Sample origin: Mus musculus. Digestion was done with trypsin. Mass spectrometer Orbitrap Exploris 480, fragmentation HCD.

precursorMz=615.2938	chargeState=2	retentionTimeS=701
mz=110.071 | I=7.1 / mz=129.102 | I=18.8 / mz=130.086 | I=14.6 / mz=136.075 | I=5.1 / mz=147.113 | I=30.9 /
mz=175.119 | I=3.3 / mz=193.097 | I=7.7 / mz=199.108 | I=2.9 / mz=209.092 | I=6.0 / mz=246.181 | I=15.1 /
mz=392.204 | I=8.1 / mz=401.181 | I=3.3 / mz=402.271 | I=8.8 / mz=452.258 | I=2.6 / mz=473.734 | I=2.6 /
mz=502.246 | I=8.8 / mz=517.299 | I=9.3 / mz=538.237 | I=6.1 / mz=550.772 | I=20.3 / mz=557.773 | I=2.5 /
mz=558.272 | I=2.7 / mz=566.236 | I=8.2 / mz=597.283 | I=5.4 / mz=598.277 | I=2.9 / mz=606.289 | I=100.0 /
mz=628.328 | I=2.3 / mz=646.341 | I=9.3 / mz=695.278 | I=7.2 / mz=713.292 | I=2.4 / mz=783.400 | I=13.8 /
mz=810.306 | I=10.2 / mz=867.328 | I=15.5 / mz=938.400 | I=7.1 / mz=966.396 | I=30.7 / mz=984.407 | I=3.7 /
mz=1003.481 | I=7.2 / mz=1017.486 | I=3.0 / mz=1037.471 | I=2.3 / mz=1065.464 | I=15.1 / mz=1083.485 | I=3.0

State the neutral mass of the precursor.
1228.573 Da, where the mass equals 2 times (m/z − 1.00728).

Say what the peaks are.
110.071 = immonium H; 129.102 = y(1)-H2O; 130.086 = y(1)-NH3; 136.075 = immonium Y; 147.113 = y(1); 199.108 = a(2); 209.092 = b(2)-H2O; 246.181 = y(2); 392.204 = y(7)^2+; 402.271 = y(4); 473.734 = y(8)^2+; 502.246 = y(9)^2+; 517.299 = y(5); 550.772 = y(10)^2+; 566.236 = b(5)-H2O; 606.289 = precursor-H2O^2+; 628.328 = y(6)-H2O; 646.341 = y(6); 695.278 = b(6)-H2O; 713.292 = b(6); 783.400 = y(7); 810.306 = b(7)-H2O; 867.328 = b(8)-H2O; 966.396 = b(9)-H2O; 984.407 = b(9); 1003.481 = y(9); 1065.464 = b(10)-H2O

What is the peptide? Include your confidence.
EPGYHEN[+0.9840]GVVK
Certainty: 0.99

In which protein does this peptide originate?
Translocating chain-associated membrane protein 2 (Tram2, Q924Z5), residues 345 to 355.